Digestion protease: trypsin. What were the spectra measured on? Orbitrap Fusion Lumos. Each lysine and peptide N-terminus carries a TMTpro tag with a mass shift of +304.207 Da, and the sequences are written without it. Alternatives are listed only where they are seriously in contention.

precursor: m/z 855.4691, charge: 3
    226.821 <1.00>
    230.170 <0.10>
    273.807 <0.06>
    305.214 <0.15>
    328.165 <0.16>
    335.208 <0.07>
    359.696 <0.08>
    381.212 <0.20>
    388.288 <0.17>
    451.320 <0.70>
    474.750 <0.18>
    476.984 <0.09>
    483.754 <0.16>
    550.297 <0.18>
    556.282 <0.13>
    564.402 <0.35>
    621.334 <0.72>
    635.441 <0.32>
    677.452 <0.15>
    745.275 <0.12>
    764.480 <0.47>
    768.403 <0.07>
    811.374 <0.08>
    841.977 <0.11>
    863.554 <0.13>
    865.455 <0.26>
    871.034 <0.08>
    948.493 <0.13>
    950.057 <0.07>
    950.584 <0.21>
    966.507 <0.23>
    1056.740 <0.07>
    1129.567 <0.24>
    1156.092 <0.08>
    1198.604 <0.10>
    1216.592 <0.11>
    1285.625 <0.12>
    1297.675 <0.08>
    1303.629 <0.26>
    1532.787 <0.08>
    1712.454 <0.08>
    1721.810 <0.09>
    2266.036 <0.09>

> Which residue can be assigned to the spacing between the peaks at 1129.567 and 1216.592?
The observed gap, 87.025, agrees with the residue mass of serine (S), 87.032.

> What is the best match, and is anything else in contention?
MNAPFTYSSPTLSVEALK [firm]

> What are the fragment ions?
  305.214 cleaved tag
  451.320 y1
  550.297 b2
  564.402 y2
  621.334 b3
  635.441 y3
  764.480 y4
  863.554 y5
  865.455 b5
  948.493 b6-18
  950.584 y6
  966.507 b6
  1129.567 b7
  1216.592 b8
  1285.625 b9-18
  1303.629 b9

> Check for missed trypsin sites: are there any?
No missed sites.

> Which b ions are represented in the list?
b2, b3, b5, b6, b7, b8 and b9.

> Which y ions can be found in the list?
y1, y2, y3, y4, y5 and y6.

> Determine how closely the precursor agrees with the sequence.
Against the calculated m/z of 855.4690, the error is +0.1 ppm.